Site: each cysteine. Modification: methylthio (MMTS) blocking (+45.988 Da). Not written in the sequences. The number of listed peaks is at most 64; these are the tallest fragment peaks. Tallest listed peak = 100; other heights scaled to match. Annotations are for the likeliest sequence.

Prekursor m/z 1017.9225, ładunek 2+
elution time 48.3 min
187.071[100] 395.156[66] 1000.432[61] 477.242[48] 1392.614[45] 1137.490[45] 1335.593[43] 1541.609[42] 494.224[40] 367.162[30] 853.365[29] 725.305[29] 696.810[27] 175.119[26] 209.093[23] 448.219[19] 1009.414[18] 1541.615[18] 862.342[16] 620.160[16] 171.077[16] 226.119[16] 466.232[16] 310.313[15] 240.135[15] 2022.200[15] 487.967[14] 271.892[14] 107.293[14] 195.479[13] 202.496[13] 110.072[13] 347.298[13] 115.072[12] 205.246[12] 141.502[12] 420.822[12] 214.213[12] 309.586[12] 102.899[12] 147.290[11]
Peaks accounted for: 175.119 (y1 +R), 477.242 (y4 +STN), 725.305 (y6 +CV), 853.365 (y7 +Q), 1000.432 (y8 +F), 1137.490 (y9 +H), 1335.593 (y11 +PT), 1392.614 (y12 +G), 696.810 (y12^2), 1541.609 (y13 +C), 209.093 (b2 +[-17.0265]-QP), 395.156 (b4 +GE), 494.224 (b5 +V), 367.162 (a4), 466.232 (a5), 1009.414 (prec-17^2), 187.071 (internal GE), 110.072 (imm. H)
Top hit: [-17.0265]-QPGEVCGPTHFQCVSTNR
ID confidence: secure, 99%
Other candidates: -
Error: +4.3 ppm; Bonds covered: 11 of 17; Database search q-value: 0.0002; Species: Mus musculus

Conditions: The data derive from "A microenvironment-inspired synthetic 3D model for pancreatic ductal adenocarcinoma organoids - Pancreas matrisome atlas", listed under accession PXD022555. Species of origin: Mus musculus. The sample: strain: C57BL/6; material: pancreas; health: normal; extract: extracellular matrix proteins. Digest: trypsin. The instrument was Q Exactive HF-X.